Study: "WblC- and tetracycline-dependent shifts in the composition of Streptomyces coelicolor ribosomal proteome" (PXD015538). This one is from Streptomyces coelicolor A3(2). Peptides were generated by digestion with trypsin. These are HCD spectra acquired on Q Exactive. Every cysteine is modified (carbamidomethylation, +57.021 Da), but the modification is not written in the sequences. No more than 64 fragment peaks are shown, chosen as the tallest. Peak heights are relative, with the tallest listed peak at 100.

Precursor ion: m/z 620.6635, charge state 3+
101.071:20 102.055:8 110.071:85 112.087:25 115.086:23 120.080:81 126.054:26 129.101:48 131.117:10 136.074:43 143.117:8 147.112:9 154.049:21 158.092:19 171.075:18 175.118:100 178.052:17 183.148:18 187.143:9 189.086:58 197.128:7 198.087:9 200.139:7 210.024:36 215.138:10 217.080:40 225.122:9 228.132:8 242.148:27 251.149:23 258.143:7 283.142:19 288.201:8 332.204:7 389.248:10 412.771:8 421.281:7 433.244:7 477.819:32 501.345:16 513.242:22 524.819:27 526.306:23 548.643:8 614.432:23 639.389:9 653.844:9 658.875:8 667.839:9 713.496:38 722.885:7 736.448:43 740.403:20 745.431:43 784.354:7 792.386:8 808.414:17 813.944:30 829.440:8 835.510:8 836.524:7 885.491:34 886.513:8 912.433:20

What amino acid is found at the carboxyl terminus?
Arginine (R)

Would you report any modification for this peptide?
No, none.

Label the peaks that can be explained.
175.118  y1+
110.071  H immonium
120.080  F immonium
189.086  a2+
736.448  y6+
136.074  Y immonium
217.080  b2+
813.944  y13-NH3++
524.819  y9++
112.087  R-NH3 immonium
251.149  int. LH
526.306  y4+
513.242  b8++
740.403  y12-NH3++
158.092  y1-NH3+
215.138  int. TL
389.248  y3+
187.143  int. TL-CO
667.839  b11++
639.389  y5+
102.055  E immonium
548.643  y13+++
835.510  y7+
658.875  y11-NH3++
288.201  y2+
197.128  int. VP

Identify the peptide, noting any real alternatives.
SEFYREGRVPLHTLR
Confidence: confident
Competing matches: none found